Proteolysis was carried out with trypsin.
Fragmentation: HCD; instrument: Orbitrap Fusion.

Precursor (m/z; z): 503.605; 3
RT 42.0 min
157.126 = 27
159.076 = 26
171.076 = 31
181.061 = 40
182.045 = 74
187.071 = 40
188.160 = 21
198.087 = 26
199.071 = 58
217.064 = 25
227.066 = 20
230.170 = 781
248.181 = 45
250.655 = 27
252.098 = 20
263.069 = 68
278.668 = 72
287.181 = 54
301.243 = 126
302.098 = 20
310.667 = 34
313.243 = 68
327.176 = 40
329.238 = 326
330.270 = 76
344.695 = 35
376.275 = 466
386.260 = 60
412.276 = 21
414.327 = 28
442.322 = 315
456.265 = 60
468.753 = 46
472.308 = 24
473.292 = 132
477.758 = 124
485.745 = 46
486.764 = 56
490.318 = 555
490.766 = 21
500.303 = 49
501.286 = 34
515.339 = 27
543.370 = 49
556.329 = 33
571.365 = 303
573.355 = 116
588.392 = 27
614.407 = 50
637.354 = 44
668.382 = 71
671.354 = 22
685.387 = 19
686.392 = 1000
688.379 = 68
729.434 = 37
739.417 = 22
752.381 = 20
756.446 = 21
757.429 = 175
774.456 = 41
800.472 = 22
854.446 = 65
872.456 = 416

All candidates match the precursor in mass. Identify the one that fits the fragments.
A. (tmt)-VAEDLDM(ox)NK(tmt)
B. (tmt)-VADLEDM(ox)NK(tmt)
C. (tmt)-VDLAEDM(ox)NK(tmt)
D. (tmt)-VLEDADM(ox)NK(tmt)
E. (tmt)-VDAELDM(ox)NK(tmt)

It's D: (tmt)-VLEDADM(ox)NK(tmt). b and y ions matched: 7 for A, 7 for B, 7 for C, 10 for D and 7 for E.

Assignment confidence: 99%
Identified fragments: 159.08 [DA-CO internal], 187.07 [DA internal], 230.17 [cleaved tag], 263.07 [DM(ox) internal], 301.24 [a1], 302.10 [DAD internal], 310.67 [y3-NH3 2+], 329.24 [b1], 376.28 [y1], 414.33 [a2], 442.32 [b2], 472.31 [y2-H2O], 473.29 [y2-NH3], 490.32 [y2], 543.37 [a3], 571.37 [b3], 573.36 [y3-CH4SO], 637.35 [y3], 668.38 [b4-H2O], 686.39 [b4], 688.38 [y4-CH4SO], 729.43 [a5], 739.42 [b5-H2O], 752.38 [y4], 757.43 [b5], 854.45 [b6-H2O], 872.46 [b6]